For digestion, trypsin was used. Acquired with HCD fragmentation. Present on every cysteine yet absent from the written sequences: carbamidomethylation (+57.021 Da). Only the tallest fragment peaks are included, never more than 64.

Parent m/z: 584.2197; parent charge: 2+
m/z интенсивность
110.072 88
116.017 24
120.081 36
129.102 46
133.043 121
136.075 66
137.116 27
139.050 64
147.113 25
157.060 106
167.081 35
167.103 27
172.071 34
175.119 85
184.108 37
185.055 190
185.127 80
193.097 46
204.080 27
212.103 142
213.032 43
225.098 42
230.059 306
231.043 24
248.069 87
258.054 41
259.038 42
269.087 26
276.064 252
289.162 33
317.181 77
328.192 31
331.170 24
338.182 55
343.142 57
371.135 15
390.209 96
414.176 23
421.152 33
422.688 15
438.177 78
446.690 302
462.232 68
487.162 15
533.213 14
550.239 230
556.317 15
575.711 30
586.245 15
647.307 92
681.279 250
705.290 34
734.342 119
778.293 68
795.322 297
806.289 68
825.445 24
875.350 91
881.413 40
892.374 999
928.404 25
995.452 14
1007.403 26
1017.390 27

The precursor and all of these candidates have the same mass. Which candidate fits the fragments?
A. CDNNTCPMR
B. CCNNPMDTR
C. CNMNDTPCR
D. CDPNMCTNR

Answer D: CDPNMCTNR.

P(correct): 0.99
Annotated peaks: 133.04 is a1+, 175.12 is y1+, 184.11 is int. PN-CO, 212.10 is int. PN, 248.07 is a2+, 258.05 is b2-H2O+, 276.06 is b2+, 289.16 is y2+, 343.14 is int. PNM, 390.21 is y3+, 438.18 is y7-NH3++, 446.69 is y7++, 487.16 is b4+, 533.21 is y4-NH3+, 550.24 is y4+, 575.71 is parent-NH3++, 681.28 is y5+, 778.29 is y6-NH3+, 795.32 is y6+, 875.35 is y7-NH3+, 892.37 is y7+, 1007.40 is y8+